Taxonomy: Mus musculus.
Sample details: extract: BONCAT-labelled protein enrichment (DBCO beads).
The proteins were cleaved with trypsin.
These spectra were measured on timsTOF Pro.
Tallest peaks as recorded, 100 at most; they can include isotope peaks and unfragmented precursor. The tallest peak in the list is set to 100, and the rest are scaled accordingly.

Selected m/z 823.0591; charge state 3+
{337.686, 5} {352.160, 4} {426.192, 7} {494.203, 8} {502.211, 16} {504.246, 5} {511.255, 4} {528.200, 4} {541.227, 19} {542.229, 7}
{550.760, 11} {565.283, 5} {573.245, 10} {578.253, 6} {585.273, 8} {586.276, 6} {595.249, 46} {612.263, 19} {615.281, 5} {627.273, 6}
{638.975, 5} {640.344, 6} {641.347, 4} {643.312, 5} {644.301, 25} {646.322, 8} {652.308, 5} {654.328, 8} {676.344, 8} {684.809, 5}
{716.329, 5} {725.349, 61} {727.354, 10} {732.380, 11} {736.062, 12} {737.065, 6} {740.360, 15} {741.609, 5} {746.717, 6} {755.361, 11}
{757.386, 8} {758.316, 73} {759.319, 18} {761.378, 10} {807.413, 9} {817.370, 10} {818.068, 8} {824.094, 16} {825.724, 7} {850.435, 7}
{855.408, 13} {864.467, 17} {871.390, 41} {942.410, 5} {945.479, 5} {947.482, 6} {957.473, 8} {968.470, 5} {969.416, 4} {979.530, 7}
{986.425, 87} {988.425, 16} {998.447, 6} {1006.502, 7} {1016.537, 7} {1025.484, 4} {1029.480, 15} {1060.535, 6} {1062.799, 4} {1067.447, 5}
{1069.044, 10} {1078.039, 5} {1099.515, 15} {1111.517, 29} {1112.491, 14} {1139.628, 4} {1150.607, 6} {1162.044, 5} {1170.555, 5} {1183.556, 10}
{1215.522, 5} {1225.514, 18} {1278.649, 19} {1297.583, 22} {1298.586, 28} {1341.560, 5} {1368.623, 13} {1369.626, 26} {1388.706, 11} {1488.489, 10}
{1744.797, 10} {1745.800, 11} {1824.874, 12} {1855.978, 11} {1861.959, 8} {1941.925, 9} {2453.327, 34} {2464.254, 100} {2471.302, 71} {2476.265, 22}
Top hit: ADPQEAINC(+57.02)LNAAIDIYTDM(+15.99)GR, probable
Mods: carbamidomethylation on C9 and oxidation on M20 | Chemical formula: C102H163N29O38S2 | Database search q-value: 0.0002 | Source protein: Beta-soluble NSF attachment protein (Napb, P28663) | Species: Mus musculus | Stretches of unproven order: A1-E5, N8-L10, N11-A12, D19-R22
Annotated peaks:
- 494.203: y_4
- 502.211: int. NC(+57.02)LN
- 541.227: b_5
- 542.229: b_5 isotope
- 595.249: y_5
- 612.263: b_6
- 725.349: b_7
- 758.316: y_6
- 759.319: y_6 isotope
- 817.370: precursor-NH3^3
- 871.390: y_7
- 986.425: y_8
- 1099.515: y_9
- 1112.491: b_10
- 1170.555: y_10
- 1297.583: b_12
- 1298.586: b_12 isotope
- 1368.623: b_13